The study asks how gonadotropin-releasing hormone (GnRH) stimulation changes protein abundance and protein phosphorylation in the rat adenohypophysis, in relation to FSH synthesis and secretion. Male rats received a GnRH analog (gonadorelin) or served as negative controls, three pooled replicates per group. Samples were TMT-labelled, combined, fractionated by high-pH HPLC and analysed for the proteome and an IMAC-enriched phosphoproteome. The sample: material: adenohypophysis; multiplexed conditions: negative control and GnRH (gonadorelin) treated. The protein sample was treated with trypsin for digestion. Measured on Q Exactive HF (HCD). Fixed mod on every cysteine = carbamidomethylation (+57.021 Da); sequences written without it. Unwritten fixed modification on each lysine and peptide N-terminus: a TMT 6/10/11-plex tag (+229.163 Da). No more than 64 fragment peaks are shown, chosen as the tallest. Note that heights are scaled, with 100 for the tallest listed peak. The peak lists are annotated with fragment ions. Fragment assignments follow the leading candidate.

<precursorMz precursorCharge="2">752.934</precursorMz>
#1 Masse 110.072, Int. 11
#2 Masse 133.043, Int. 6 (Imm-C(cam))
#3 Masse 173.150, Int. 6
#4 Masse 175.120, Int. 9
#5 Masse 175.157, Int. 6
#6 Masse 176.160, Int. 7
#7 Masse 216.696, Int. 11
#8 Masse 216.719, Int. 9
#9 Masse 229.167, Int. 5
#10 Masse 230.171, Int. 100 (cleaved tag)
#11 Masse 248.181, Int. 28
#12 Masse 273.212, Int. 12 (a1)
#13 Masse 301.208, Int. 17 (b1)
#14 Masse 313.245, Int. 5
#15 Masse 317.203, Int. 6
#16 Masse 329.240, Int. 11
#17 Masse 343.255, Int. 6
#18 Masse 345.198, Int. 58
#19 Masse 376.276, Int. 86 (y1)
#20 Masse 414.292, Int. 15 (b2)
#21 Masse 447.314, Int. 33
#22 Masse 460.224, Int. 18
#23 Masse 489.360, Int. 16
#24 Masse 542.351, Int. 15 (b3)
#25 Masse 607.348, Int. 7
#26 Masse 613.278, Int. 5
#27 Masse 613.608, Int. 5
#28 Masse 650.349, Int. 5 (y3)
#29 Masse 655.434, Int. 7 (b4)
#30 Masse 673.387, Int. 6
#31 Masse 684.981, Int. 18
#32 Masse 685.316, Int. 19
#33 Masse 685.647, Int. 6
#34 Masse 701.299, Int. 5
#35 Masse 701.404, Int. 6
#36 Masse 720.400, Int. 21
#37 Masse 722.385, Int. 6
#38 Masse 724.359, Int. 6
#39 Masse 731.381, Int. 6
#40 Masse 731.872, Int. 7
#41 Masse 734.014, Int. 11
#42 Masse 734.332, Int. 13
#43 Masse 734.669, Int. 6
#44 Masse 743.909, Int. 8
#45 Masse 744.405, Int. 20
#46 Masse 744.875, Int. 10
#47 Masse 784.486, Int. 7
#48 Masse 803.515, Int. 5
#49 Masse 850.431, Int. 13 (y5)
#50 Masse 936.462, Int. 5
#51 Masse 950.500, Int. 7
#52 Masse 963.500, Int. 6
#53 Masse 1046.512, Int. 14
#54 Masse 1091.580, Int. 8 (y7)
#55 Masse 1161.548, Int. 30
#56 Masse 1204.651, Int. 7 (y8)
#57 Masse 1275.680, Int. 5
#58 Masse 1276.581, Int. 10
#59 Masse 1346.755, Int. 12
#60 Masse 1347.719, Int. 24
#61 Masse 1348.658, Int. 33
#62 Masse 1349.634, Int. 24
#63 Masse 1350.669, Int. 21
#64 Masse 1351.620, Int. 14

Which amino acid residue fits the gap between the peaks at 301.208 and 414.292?
The residue mass of leucine or isoleucine (L/I) is 113.084, which matches the gap of 113.084.

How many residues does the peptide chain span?
9 residues long.

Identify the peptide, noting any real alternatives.
ALQIEACNK (99%)

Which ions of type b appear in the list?
b1, b2, b3 and b4.

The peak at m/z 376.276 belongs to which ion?
The m/z 376.276 peak is y1, meaning the last residue (K), charge 1+.

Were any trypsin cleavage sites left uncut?
None were missed.

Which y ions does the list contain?
y1, y3, y5, y7 and y8.